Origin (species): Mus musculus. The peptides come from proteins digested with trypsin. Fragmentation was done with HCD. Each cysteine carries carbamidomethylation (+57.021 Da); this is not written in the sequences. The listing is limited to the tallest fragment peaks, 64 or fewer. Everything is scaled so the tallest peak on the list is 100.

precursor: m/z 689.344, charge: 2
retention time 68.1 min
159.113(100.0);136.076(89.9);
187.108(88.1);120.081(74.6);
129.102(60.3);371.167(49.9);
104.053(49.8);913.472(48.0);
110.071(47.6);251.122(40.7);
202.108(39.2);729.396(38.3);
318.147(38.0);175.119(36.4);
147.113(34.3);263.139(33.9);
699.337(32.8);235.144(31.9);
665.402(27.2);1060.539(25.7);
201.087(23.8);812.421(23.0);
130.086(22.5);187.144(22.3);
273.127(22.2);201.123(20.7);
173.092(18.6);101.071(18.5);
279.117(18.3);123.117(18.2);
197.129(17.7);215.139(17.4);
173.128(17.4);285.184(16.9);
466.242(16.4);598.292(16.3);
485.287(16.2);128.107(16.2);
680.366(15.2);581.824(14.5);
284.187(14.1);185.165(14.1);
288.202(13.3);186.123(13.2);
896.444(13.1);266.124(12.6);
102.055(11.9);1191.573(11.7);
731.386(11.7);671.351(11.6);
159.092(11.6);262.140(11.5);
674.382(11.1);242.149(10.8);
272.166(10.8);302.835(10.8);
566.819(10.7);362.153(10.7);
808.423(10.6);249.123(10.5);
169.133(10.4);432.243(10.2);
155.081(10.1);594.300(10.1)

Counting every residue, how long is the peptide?
The peptide is 12 residues long.

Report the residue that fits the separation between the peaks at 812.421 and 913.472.
The interval measures 101.051 and matches threonine (T), residue mass 101.048.

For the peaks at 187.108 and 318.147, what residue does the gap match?
It works out to 131.039, which fits methionine (M) (residue mass 131.040).

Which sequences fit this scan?
1. SVMFTLTNLHQS, 99%

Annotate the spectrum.
| m/z | ion |
|---|---|
| 101.071 | imm(Q) |
| 104.053 | imm(M) |
| 110.071 | imm(H) |
| 120.081 | imm(F) |
| 159.113 | a2 |
| 187.108 | b2 |
| 318.147 | b3 |
| 371.167 | y3 |
| 466.242 | y4-H2O |
| 598.292 | y5 |
| 699.337 | y6 |
| 812.421 | y7 |
| 896.444 | y8-NH3 |
| 913.472 | y8 |
| 1060.539 | y9 |
| 1191.573 | y10 |